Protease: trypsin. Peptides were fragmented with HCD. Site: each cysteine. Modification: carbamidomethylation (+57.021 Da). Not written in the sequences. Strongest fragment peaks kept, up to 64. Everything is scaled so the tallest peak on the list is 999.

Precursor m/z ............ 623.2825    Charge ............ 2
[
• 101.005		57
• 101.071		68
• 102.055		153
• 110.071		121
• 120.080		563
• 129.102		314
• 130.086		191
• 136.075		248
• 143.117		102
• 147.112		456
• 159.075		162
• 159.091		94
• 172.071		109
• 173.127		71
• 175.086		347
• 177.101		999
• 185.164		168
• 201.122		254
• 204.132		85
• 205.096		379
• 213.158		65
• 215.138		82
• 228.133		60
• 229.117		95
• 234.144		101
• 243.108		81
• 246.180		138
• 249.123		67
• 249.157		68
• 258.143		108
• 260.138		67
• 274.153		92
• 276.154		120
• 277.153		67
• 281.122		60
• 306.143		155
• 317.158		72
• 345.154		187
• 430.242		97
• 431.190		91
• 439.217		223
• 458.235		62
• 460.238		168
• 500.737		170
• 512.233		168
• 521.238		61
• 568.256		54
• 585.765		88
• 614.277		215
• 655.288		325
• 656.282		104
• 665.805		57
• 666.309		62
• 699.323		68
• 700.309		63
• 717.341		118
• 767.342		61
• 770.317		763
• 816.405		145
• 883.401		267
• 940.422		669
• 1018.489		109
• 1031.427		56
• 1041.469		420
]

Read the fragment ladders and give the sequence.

The neutral mass is 1244.550 Da for the 2+ precursor at m/z 623.2825.

Starting from water plus a proton (19.018), the y series reads from the C-terminus:
y1 147.112: +128.094 = K
y2 276.154: +129.042 = E
y3 439.217: +163.063 = Y
y4 568.256: +129.039 = E
y5 655.288: +87.032 = S
y6 770.317: +115.029 = D
y7 883.401: +113.084 = L/I
y8 940.422: +57.021 = G
y9 1041.469: +101.047 = T
Final y -> MH+: 204.09 = a gap that may be F + G (this step gives no order)

Reading from the N-terminal end, the b series starts at a proton (1.007):
b2 205.096: +204.089 = a gap that may be F + G (this step gives no order)
b3 306.143: +101.047 = T

What the steps support is {204.089}TGLDSEYEK; they leave the rest open. L = Leu or Ile.

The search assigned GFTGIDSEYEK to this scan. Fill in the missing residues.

204.089 = GF (calculated 204.090)
Total: 1244.556 Da calculated, 1244.550 Da from the precursor.

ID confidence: confident, 99%
Peak annotations: 147.11 is y1, 276.15 is y2, 439.22 is y3, 568.26 is y4, 655.29 is y5, 770.32 is y6, 883.40 is y7, 940.42 is y8, 1041.47 is y9, 521.24 is y9²⁺, 205.10 is b2, 306.14 is b3, 129.10 is y1-H2O, 130.09 is y1-NH3, 258.14 is y2-H2O, 512.23 is y9-H2O²⁺, 585.77 is y10-H2O²⁺, 345.15 is b4-H2O, 458.24 is b5-H2O, 177.10 is a2, 614.28 is prec-H2O²⁺, 159.08 is int TG, 201.12 is int ID-CO, 229.12 is int ID, 249.12 is int FT, 102.06 is imm E, 120.08 is imm F, 136.08 is imm Y